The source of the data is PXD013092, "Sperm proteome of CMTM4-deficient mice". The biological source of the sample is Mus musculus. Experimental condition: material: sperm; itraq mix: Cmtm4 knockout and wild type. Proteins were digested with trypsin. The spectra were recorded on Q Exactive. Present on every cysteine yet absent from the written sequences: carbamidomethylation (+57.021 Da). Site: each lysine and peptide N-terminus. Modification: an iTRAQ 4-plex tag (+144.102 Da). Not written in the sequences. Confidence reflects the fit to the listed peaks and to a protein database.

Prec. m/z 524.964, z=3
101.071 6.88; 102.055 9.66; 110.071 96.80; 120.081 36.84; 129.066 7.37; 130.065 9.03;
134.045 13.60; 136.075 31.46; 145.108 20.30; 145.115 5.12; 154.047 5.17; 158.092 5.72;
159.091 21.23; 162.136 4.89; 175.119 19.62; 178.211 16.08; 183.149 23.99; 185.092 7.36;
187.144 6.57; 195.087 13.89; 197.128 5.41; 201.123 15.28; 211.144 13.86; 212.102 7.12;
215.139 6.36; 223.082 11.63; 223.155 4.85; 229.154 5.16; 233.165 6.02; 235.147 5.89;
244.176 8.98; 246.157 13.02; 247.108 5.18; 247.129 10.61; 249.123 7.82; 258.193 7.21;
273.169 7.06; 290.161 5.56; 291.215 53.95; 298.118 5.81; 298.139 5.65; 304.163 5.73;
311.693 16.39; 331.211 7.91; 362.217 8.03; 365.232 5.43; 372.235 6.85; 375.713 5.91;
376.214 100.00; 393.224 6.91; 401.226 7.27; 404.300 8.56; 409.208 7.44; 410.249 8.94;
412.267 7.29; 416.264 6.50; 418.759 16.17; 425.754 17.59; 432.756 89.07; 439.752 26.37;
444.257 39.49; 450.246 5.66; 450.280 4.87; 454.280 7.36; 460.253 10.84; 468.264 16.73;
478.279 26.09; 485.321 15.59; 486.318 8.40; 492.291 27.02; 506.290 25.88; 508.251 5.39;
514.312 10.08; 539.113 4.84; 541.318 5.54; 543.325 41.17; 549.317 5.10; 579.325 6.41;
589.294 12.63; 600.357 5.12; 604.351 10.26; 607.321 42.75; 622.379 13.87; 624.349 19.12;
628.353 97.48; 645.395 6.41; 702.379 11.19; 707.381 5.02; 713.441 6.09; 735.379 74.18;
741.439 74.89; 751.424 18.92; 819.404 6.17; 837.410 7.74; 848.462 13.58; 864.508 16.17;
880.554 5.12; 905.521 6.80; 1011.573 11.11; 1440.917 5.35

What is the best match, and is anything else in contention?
{"NIIHELFLTTLD": "secure"}

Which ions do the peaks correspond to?
b5++ 376.214; immonium H 110.071; b6++ 432.756; immonium F 120.081; b7++ 506.290; tag ion 145.108; b5+ 751.424; b4++ 311.693; b6+ 864.508; b3+ 485.321; b4+ 622.379; y1+ 134.045; b7+ 1011.573; y2+ 247.129; b9-H2O++ 604.351; immonium E 102.055; b2+ 372.235

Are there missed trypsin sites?
Zero missed sites.

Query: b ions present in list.
b2, b3, b4, b5, b6 and b7.